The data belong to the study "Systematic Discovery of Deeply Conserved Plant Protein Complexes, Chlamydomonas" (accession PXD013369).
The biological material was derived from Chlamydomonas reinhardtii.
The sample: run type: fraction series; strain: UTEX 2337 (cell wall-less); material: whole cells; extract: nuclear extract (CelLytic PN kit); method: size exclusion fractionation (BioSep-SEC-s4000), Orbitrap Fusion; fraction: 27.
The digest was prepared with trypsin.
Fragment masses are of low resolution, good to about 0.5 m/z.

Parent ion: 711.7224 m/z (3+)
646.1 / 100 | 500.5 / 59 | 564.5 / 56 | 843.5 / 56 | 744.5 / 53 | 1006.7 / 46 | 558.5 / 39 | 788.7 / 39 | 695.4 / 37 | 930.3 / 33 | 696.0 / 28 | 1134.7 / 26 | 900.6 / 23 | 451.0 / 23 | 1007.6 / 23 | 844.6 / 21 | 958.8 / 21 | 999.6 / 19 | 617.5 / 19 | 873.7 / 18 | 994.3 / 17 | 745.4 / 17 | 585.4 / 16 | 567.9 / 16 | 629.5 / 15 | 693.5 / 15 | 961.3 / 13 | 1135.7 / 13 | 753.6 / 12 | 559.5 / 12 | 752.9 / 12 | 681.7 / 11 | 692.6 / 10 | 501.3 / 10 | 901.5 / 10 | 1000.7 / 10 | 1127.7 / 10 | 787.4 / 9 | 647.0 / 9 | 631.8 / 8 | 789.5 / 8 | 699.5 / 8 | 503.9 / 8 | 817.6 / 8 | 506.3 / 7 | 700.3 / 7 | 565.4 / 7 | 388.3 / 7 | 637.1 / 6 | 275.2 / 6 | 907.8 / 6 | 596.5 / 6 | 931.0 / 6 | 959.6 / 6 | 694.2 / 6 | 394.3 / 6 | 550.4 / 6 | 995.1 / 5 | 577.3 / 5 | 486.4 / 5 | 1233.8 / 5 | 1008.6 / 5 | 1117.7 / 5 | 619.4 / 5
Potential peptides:
- YRPC[Carbamidomethyl]PLLVQYVDAGLLGAK - confident, 99%
Calculated mass: 2132.1452 Da | Precursor error: +0.1 ppm | Explained intensity: 80% | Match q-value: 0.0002 | Protein match: 3-hydroxybutyryl-CoA dehydrogenase (CHLRE_12g534350v5, A0A2K3D509) | Location: 257-275 | Stretches of unproven order: Y1-R2, P3-C4, P5-L6, G14-L15
Annotated peaks:
275.2	y3
388.3	y4
394.3	b6++
451.0	b7++
500.5	b8++
503.9	y10++
558.5	y6
559.5	y6 iso1
564.5	b9++
567.9	y11++
577.3	b4
617.5	y12++
629.5	y7
637.1	b10-H2O++
646.1	b10++
695.4	b11++
744.5	y8
745.4	y8 iso1
752.9	b12++
787.4	b6
788.7	b13++
843.5	y9
844.6	y9 iso1
873.7	b15++
900.6	b7
901.5	b7 iso1
907.8	y17++
930.3	b16++
958.8	b17++
994.3	b18++
999.6	b8
1000.7	b8 iso1
1006.7	y10
1007.6	y10 iso1
1117.7	y11-NH3
1127.7	b9
1134.7	y11
1135.7	y11 iso1
1233.8	y12